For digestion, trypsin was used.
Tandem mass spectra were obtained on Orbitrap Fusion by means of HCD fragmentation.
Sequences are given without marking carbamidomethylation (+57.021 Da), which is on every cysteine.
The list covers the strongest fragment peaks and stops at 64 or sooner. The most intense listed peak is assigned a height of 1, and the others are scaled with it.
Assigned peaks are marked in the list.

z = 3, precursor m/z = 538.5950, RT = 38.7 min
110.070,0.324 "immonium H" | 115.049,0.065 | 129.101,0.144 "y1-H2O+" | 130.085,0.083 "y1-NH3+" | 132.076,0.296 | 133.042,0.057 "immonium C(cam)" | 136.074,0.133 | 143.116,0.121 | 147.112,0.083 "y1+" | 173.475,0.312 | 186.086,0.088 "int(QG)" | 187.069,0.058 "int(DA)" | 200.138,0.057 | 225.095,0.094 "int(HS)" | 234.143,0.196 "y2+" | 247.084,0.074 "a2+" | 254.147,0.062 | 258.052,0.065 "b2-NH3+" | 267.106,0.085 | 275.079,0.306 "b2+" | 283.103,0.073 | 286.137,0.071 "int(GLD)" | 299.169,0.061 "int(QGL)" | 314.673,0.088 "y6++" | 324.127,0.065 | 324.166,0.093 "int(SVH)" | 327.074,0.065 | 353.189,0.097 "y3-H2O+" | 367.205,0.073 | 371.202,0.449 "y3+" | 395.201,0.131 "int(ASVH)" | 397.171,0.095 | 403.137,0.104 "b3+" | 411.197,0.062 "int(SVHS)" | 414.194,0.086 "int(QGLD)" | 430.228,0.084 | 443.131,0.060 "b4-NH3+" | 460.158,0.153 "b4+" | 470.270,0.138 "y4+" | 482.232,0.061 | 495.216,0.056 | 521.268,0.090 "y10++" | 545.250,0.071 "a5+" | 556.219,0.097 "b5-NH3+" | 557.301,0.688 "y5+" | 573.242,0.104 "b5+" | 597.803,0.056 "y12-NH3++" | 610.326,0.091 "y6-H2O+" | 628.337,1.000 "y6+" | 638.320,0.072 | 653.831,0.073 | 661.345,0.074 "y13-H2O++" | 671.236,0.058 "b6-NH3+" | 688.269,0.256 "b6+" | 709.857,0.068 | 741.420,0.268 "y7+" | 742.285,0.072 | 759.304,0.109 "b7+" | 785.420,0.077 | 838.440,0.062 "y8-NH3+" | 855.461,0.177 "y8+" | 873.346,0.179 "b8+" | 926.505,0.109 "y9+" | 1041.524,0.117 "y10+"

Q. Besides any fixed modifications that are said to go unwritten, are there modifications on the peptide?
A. No modifications to list.

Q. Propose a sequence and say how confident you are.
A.
#1 NCQGLDANLASVHSK 99%

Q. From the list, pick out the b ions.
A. b2, b3, b4, b5, b6, b7 and b8.

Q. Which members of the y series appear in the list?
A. y1, y2, y3, y4, y5, y6, y7, y8, y9 and y10.